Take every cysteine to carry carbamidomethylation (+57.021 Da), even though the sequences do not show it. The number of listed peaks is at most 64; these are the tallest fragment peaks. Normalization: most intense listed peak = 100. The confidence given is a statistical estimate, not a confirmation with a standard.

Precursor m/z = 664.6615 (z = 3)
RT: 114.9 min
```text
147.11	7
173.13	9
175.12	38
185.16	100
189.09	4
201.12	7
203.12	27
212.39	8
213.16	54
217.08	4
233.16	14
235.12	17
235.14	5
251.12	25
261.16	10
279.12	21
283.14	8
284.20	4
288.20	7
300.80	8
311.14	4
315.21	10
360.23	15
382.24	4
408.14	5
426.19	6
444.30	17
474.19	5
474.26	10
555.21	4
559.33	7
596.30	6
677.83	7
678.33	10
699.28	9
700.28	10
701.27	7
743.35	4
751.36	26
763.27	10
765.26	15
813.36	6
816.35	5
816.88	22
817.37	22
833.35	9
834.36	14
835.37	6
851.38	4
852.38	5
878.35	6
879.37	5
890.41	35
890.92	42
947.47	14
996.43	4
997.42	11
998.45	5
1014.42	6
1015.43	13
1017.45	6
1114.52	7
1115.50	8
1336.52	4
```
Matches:
1) VLFMFYEDMKEDIRR: firm
PTMs: none
Molecular formula: C90H138N22O25S2
Mass error: -0.9 ppm
Bonds covered: 9 of 14
Neutral mass: 1990.963 Da
Peaks accounted for: 175.12 [y1], 444.30 [y3], 559.33 [y4], 474.26 [y7^2+], 596.30 [y9^2+], 677.83 [y10^2+], 751.36 [y11^2+], 816.88 [y12^2+], 890.41 [y13^2+], 213.16 [b2], 360.23 [b3], 185.16 [a2], 233.16 [int(LF-CO)], 251.12 [int(FM-CO)], 261.16 [int(LF)], 279.12 [int(FM)], 283.14 [int(FY-CO)], 311.14 [int(FY)], 408.14 [int(YED)], 426.19 [int(FMF)], 555.21 [int(FYED)], 678.33 [y10^2+ 13C], 890.92 [y13^2+ 13C]

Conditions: organism=Rattus norvegicus. Recorded for this sample: strain: Sprague-Dawley; material: liver; treatment: none (standard diet alone); dose: 0 mg/kg body weight; medium: standard diet; time: 12 weeks. The peptides result from digestion with trypsin. The measurements used Q Exactive as the mass spectrometer and HCD for fragmentation.